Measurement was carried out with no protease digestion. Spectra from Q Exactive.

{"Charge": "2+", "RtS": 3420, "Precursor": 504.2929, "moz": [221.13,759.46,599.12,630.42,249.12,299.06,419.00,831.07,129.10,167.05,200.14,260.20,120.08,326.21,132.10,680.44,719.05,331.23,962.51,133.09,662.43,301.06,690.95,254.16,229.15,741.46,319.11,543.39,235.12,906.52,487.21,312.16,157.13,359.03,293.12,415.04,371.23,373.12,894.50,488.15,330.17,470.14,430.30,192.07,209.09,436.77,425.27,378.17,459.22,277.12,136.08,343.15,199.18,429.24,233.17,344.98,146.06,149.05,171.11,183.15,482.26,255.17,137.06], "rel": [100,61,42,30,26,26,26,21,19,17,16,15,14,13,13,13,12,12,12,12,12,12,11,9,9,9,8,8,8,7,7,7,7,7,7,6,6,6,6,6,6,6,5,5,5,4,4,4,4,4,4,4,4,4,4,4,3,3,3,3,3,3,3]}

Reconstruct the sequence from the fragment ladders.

At charge 2+, a precursor m/z of 504.2929 gives a neutral mass of 1006.571 Da.

The y series goes from the C-terminus, and its starting value is water plus a proton (19.018):
y1 132.10: +113.08 = L/I
y2 260.20: +128.10 = K
y3 331.23: +71.03 = A
y4 430.30: +99.07 = V
y5 543.39: +113.09 = L/I
y6 630.42: +87.03 = S
y7 759.46: +129.04 = E
y8 906.52: +147.06 = F
Last y ion to whole peptide (MH+): 101.06 = T

Here is the b series, read from the N-terminus and starting from a proton (1.007):
b2 249.12: +248.11 = possibly F + T
b3 378.17: +129.05 = E

The matched peptide is TFESLVAKL, calculated mass 1006.570 Da. Note that the steps do not separate L from I.

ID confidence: 99%
Peaks accounted for: imm. F (120.08) | y1+ (132.10) | internal VA (171.11) | internal AK (200.14) | a2+ (221.13) | b2+ (249.12) | y2+ (260.20) | internal FE (277.12) | internal ESL-H2O (312.16) | internal ESL (330.17) | y3+ (331.23) | y7-H2O++ (371.23) | b3+ (378.17) | internal ESLV (429.24) | y4+ (430.30) | y5+ (543.39) | y6+ (630.42) | y7-H2O+ (741.46) | y7+ (759.46) | y8+ (906.52)